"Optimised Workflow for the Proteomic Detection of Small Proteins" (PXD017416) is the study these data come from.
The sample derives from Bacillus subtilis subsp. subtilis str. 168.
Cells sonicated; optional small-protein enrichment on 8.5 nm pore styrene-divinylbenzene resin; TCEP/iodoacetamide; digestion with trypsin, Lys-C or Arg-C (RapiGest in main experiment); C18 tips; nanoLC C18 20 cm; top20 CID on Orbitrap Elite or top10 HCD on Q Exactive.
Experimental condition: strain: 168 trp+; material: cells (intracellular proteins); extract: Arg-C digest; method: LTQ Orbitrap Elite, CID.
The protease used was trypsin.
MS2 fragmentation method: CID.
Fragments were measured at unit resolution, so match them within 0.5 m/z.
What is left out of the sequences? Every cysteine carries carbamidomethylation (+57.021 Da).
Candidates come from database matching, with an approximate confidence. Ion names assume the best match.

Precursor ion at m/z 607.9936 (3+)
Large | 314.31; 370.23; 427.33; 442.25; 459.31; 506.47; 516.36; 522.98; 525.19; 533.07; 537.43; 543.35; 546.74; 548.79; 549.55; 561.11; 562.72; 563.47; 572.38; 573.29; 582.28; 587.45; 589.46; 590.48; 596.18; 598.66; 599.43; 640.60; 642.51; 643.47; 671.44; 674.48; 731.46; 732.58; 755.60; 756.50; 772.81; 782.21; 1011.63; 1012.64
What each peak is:
516.36,y4
674.48,y6 +GT
731.46,y7 +G
562.72,y11++
640.60,y13++ +VG
782.21,y16++ +IGI
543.35,b5
642.51,b6 +V
546.74,b11++
537.43,b11-H2O++
671.44,a7
582.28,y12-NH3++ or y12-H2O++
643.47,b6 isotope
732.58,y7 isotope
Best candidate: MKIGIVGATGYGGTELVR (probable, 90%)
PTMs: none | Calculated monoisotopic mass: 1820.9819 Da | Mass error: -12.5 ppm | Matched intensity: 37% | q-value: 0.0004 | From protein: N-acetyl-gamma-glutamyl-phosphate reductase (argC, P23715) | Organism: Bacillus subtilis | Stretches of unproven order: M1-K2, I3-I5, A8-Y11, G13-T14, E15-R18